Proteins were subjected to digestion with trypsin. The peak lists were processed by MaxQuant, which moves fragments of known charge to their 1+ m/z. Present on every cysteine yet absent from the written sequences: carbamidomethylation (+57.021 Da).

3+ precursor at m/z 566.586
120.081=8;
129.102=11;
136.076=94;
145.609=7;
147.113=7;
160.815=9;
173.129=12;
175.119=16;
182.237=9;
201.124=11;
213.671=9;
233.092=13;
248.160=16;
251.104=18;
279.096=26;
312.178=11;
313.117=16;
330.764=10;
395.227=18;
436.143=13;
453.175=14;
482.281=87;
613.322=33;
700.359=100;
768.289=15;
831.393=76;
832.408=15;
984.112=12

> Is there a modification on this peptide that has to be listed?
Modified: yes (oxidation on M4).

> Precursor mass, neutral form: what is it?
Neutral mass: 1696.736 Da; formula: (m/z − 1.00728) × 3.

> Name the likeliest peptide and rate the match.
YDLM(+15.99)NDVMSMGIHR
Conf.: 98%

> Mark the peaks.
136.08 = Imm-Y | 175.12 = y1 | 251.10 = a2 | 279.10 = b2 | 312.18 = y2 | 482.28 = y4 | 613.32 = y5 | 700.36 = y6 | 768.29 = b6 | 831.39 = y7

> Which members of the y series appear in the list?
y1, y2, y4, y5, y6 and y7.

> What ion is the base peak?
m/z 700.359 is assigned as y6, that is, the last 6 residues (SMGIHR), charge 1+.

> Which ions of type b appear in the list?
b2 and b6.